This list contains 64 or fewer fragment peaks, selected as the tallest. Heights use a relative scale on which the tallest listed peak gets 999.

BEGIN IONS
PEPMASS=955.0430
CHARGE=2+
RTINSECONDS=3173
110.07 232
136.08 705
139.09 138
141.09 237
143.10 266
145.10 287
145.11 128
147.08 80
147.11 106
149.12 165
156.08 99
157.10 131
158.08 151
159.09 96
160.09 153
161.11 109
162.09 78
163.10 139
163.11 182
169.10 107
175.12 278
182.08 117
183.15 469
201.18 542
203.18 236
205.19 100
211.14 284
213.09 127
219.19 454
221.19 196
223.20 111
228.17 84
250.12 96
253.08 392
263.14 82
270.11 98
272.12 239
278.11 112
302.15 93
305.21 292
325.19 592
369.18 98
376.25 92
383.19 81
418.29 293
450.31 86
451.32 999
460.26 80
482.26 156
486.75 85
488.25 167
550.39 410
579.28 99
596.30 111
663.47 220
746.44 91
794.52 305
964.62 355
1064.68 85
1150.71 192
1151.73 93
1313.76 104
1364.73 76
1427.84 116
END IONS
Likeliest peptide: VGDPINYSVGIMLVK[+304.2054], confident, 99%
Mods: an iTRAQ 8-plex tag on K15
Formula: C80[13C]7H145N20[15N]O24S
Calculated mass: 1908.0697 Da
Error: +0.9 ppm
Share of listed intensity explained: 42%
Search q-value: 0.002
From protein: Spermatogonial stem-cell renewal factor (C7M84_019389, A0A3R7P724)
Protein positions: 773-787
Species: Penaeus vannamei
Stretches of unproven order: V1-G2, S8-V9, G10-I11
Fragment annotation: 451.32 y1+; 550.39 y2+; 663.47 y3+; 794.52 y4+; 964.62 y6+; 1150.71 y8+; 1313.76 y9+; 1427.84 y10+; 157.10 b2+; 272.12 b3+; 369.18 b4+; 482.26 b5+; 596.30 b6+; 139.09 b2-H2O+; 579.28 b6-NH3+; 270.11 int(GDP); 302.15 int(GIM); 325.19 int(PIN); 383.19 int(GDPI); 488.25 int(PINY); 136.08 immonium Y

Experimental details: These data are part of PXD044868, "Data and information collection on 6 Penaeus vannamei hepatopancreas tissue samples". The sample was obtained from Penaeus vannamei. The sample: material: hepatopancreas; treatment: white spot syndrome virus infection; time: 12 h post infection. Protein digestion was performed with trypsin. Measurements were performed with Q Exactive HF as the instrument.